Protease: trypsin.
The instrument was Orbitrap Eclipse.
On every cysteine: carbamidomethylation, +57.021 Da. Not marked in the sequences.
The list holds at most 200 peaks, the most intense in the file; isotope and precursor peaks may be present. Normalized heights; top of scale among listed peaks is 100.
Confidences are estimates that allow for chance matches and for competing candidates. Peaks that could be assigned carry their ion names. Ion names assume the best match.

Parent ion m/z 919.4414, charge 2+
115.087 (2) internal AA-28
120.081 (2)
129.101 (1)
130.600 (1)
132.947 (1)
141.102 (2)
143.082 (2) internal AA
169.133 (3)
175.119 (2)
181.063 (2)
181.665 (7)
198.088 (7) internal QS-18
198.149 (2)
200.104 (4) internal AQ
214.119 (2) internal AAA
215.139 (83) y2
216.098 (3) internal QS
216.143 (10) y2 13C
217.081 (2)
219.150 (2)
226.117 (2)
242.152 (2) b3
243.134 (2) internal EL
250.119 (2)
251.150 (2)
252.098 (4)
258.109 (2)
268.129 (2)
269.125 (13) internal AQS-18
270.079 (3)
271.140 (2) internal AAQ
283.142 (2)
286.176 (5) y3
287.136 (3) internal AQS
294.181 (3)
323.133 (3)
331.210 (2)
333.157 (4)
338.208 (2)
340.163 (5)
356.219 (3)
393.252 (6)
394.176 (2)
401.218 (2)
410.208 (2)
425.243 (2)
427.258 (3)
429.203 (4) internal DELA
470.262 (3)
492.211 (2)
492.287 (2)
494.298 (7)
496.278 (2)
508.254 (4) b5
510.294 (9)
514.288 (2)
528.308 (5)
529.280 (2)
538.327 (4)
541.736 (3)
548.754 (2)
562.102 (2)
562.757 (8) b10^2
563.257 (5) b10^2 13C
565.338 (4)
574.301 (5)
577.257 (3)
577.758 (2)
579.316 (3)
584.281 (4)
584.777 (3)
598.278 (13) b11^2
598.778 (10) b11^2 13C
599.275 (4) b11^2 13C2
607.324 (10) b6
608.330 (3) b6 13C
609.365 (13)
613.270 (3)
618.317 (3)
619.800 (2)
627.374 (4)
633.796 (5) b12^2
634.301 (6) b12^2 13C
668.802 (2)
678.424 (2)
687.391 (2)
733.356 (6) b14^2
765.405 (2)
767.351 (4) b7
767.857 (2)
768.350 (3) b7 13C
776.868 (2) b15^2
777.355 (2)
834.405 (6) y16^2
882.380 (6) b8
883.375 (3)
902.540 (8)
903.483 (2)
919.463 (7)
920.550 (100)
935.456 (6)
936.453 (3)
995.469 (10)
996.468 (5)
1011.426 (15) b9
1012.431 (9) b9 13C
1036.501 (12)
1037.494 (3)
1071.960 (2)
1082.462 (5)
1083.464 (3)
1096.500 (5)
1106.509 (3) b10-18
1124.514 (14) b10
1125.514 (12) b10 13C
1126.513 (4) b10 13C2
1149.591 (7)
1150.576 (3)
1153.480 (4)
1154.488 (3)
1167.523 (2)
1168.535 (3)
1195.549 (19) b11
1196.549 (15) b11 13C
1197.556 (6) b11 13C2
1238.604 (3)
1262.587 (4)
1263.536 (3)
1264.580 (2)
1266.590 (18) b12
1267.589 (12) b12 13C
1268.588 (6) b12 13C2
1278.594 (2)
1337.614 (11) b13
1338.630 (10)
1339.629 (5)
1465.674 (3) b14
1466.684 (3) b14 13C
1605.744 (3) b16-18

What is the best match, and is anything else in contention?
GLAEHVCDELAAAQSAPV
Reliability: almost certain

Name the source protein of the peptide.
Mycolipanoate synthase (msl3, A0A089QRB9), residues 2068 to 2085.